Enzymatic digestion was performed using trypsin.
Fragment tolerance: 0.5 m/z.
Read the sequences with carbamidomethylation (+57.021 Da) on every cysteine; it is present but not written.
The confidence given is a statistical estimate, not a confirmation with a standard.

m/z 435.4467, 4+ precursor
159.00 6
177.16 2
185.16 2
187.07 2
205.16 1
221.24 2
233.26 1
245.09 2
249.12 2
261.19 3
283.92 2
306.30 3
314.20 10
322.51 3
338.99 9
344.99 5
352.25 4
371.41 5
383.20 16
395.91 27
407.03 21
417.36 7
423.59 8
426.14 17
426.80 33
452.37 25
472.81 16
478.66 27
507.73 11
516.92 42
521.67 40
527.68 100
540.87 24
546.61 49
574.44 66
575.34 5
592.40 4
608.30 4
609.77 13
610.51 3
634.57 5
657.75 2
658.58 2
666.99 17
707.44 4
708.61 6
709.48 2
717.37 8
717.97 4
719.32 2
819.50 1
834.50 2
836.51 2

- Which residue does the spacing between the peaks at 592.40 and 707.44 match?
  gap=115.04; residue=aspartate (D); residue mass=115.03

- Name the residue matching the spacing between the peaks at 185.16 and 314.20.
  With a residue mass of 129.04, glutamate (E) matches the gap of 129.04.

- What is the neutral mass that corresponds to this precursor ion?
  The calculation (m/z − 1.00728) × 4 returns 1737.758 Da.

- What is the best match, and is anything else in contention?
  TGFTNADELSHHDER[+10.0083] (0.99)

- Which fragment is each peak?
  y1 185.16, y2 314.20, y5²⁺ 352.25, y6²⁺ 395.91, y7²⁺ 452.37, y8²⁺ 516.92, y9²⁺ 574.44, y9³⁺ 383.20, y10²⁺ 609.77, y11²⁺ 666.99, y12²⁺ 717.37, y12³⁺ 478.66, y13³⁺ 527.68, y14³⁺ 546.61, b2 159.00, b3 306.30, b6 592.40, b7 707.44, y8-H2O²⁺ 507.73, b4 or y10³⁺ 407.03

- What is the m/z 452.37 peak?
  For m/z 452.37, the assignment is y7²⁺: the last 7 residues (LSHHDER), charge 2+.